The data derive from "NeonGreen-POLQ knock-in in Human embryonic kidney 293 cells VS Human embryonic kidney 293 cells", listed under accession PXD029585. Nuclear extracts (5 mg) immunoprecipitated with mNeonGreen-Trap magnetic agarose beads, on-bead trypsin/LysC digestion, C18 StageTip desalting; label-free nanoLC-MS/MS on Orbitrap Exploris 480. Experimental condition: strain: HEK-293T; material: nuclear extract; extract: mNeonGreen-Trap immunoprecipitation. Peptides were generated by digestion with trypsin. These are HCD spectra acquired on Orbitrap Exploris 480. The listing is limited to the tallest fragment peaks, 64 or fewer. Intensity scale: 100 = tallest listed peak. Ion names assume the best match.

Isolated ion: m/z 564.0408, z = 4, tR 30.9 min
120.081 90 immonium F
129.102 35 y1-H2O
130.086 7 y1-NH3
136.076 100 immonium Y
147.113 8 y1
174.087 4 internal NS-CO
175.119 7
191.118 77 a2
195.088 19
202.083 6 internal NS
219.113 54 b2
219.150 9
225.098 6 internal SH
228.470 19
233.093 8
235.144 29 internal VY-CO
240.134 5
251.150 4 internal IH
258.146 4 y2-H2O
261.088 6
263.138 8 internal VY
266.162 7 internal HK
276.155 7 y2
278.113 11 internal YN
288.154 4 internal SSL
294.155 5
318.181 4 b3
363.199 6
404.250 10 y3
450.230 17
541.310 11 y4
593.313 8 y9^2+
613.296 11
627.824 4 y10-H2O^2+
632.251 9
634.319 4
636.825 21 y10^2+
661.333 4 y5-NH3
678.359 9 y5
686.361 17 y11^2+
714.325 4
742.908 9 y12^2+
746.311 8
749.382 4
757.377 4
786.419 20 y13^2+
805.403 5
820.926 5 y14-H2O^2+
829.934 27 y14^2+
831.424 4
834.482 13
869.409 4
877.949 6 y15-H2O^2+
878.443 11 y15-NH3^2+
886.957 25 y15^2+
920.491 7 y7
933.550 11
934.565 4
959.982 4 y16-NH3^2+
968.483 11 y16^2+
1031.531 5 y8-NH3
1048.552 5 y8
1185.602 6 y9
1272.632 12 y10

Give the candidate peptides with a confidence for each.
* AFVYNSSLVSHQEIHHKEK (high)

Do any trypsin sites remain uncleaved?
1 in total, after K17.

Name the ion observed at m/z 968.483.
m/z 968.483: y16^2+, the last 16 residues (YNSSLVSHQEIHHKEK), charge 2+.